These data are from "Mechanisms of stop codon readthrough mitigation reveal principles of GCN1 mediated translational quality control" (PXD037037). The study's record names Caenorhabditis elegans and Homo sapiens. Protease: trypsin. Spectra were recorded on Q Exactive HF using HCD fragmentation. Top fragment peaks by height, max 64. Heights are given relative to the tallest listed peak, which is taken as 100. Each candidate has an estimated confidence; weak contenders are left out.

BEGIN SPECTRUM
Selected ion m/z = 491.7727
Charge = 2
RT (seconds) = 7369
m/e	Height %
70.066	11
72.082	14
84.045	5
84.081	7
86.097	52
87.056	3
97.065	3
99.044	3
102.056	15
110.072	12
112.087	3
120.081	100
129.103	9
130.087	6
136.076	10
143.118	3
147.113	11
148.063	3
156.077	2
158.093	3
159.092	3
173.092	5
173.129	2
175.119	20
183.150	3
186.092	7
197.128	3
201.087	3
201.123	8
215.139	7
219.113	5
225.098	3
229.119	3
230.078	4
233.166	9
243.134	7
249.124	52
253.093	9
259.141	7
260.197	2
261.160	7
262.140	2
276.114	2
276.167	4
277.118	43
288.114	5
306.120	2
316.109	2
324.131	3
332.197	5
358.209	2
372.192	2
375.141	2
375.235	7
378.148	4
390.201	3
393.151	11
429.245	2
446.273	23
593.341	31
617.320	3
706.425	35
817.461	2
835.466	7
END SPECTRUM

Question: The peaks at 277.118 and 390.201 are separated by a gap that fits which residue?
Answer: With a residue mass of 113.084, leucine or isoleucine (L/I) matches the gap of 113.083.

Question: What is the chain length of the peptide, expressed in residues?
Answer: It contains 8 residues.

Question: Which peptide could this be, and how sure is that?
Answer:
1) FELFAVTR (confidence 99%)

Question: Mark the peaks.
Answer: 72.082 = imm V, 84.045 = imm E-H2O, 86.097 = imm L/I, 102.056 = imm E, 112.087 = imm R-NH3, 120.081 = imm F, 158.093 = y1-NH3, 173.129 = int(VT-CO), 175.119 = y1, 201.123 = int(VT), 215.139 = int(EL-CO), 219.113 = int(FA), 233.166 = int(LF-CO), 243.134 = int(EL), 249.124 = a2, 259.141 = y2-NH3, 261.160 = int(LF), 276.167 = y2, 277.118 = b2, 332.197 = int(LFA), 358.209 = y3-NH3, 372.192 = b3-H2O, 375.235 = y3, 390.201 = b3, 429.245 = y4-NH3, 446.273 = y4, 593.341 = y5, 706.425 = y6, 817.461 = y7-H2O, 835.466 = y7

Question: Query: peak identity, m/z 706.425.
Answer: You are looking at y6 at m/z 706.425, which corresponds to the last 6 residues (LFAVTR), charge 1+.